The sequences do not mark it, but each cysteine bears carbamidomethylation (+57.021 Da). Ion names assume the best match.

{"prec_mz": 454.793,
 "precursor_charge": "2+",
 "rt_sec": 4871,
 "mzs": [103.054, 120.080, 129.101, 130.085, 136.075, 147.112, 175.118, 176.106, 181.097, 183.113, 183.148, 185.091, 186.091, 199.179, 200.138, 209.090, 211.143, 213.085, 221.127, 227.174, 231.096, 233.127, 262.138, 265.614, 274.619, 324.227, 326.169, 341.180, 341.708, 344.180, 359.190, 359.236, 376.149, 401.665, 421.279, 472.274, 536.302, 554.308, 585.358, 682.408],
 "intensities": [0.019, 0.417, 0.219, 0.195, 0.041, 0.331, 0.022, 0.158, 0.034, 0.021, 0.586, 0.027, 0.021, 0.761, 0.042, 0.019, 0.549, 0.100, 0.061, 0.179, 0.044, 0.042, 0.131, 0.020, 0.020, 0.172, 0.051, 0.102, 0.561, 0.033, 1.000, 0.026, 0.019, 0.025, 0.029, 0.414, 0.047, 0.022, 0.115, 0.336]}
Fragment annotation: y1-H2O 129.101, y1-NH3 130.085, y1 147.112, int(LP-CO) 183.148, int(PD-CO) 185.091, a2 199.179, int(LP) 211.143, int(PD) 213.085, b2 227.174, y2 262.138, b3 324.227, int(LPD) 326.169, y3-H2O 341.180, y6++ 341.708, y3 359.190, int(PILP) 421.279, y4 472.274, int(PILPD) 536.302, y5 585.358, y6 682.408
Possible peptides:
#1 ILPILPDK: firm
Mods: none
Share of listed intensity explained: 84%

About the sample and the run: Digest: trypsin. Instrument: Q Exactive; fragmentation: HCD.